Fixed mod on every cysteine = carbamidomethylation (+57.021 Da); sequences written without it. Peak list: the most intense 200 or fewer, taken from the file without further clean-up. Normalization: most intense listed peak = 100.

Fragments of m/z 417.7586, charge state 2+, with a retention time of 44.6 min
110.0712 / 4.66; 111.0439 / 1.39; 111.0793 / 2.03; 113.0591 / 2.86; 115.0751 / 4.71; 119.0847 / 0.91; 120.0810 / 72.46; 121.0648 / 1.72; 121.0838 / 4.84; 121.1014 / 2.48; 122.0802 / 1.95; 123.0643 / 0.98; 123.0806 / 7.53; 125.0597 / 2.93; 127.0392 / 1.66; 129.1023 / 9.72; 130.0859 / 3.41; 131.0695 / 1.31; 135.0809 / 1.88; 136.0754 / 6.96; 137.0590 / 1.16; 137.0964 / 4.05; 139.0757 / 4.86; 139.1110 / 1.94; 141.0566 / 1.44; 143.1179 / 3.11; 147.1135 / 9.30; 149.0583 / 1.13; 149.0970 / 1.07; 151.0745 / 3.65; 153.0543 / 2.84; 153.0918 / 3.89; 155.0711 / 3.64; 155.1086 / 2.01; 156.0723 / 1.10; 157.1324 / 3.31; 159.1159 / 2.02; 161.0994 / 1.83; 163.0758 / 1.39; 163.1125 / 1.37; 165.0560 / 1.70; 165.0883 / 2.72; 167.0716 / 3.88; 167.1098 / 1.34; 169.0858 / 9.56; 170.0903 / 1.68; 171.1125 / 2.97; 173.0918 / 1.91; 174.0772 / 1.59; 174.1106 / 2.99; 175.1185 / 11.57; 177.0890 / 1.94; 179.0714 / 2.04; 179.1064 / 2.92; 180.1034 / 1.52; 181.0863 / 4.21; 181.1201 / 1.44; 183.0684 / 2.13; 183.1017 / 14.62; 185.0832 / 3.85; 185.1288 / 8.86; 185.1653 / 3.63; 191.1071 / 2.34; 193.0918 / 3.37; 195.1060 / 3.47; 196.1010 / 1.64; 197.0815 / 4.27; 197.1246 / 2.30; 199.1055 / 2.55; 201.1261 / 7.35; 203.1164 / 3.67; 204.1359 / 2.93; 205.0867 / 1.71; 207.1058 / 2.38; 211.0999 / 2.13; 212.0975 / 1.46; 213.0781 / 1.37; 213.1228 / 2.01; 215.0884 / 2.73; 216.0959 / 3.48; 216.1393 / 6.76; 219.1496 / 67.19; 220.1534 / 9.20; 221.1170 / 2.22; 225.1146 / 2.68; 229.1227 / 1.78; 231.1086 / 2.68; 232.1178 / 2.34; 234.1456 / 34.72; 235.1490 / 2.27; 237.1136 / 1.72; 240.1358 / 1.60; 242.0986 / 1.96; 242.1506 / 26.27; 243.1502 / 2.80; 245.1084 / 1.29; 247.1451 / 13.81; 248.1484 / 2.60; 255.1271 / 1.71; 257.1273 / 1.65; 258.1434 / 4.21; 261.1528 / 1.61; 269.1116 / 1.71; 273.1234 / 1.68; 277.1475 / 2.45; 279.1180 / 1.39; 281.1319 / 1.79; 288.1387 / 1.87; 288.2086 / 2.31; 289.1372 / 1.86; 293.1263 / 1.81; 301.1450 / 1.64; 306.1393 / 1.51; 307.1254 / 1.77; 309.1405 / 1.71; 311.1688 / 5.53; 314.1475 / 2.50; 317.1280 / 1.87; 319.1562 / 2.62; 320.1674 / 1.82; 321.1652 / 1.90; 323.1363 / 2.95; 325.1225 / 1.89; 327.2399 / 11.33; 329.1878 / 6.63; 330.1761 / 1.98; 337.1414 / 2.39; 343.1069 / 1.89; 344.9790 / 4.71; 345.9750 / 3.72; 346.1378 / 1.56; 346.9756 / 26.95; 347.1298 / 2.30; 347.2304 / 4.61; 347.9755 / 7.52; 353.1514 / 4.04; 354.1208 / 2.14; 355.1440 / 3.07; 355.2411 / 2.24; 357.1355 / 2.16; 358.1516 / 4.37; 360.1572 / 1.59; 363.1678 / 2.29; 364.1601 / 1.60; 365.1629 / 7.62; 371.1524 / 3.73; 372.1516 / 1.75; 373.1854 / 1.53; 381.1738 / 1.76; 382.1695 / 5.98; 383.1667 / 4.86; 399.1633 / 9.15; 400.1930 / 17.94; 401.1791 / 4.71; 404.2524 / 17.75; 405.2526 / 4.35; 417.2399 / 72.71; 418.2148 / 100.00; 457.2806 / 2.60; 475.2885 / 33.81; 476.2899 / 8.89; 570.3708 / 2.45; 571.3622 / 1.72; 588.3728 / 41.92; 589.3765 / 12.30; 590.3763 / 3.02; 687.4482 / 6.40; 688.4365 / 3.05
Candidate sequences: {"FVIAGLSK": "50%", "FVLAGLSK": "50%"}
The sequence fits with Ile and with Leu.
Fragment annotation (top candidate): y1 (147.1135) | y2 (234.1456) | y3 (347.2304) | y4 (404.2524) | y5 (475.2885) | y6 (588.3728) | y7 (687.4482) | b2 (247.1451) | y1-H2O (129.1023) | y1-NH3 (130.0859) | y5-H2O (457.2806) | a2 (219.1496) | int. GL-CO (143.1179) | int. IA-CO (157.1324) | int. GL (171.1125) | int. IA (185.1288) | int. LS (201.1261) | int. GLS-H2O (240.1358) | int. IAG (242.1506) | int. GLS (258.1434) | immonium F (120.0810) | immonium F iso1 (121.0838) | a2 iso1 (220.1534) | y2 iso1 (235.1490) | b2 iso1 (248.1484) | y4 iso1 (405.2526) | y5 iso1 (476.2899) | y6 iso1 (589.3765) | y6 iso2 (590.3763)

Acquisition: Sample details: organism: Paraescarpia echinospica with endosymbiont; material: trophosome; setting: deep-sea cold seep. The proteins had been digested by trypsin. The instrument was LTQ Orbitrap.